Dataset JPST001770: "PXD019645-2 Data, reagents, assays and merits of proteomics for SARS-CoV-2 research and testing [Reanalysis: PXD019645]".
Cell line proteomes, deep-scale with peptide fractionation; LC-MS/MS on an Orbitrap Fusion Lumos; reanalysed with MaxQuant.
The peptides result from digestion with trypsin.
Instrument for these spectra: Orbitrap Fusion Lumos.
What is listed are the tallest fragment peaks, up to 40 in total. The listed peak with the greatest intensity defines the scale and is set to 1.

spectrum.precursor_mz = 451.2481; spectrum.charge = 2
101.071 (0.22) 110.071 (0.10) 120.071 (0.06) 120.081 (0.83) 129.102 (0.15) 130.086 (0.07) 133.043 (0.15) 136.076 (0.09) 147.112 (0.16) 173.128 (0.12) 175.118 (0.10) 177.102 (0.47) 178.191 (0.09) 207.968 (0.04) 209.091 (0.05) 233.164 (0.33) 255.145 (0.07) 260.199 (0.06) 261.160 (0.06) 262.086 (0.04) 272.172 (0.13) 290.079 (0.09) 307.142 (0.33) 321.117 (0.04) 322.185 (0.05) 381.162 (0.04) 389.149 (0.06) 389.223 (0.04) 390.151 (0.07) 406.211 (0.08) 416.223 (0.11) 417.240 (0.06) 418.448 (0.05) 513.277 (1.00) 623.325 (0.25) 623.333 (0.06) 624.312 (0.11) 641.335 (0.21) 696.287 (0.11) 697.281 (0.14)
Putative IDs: {"FLQPGSPR": 0.98}
PTMs: none; Matched intensity: 55%; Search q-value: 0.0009; Precursor neutral mass: 900.482 Da; Order not fixed by the main ion series: F1-L2, G5-S6
What each peak is:
175.118: y1 +R
272.172: y2 +P
416.223: y4 +GS
513.277: y5 +P
641.335: y6 +Q
261.160: b2 +FL
389.223: b3 +Q
255.145: y2-17
623.325: y6-18
624.312: y6-17
233.164: a2
101.071: imm. Q
120.081: imm. F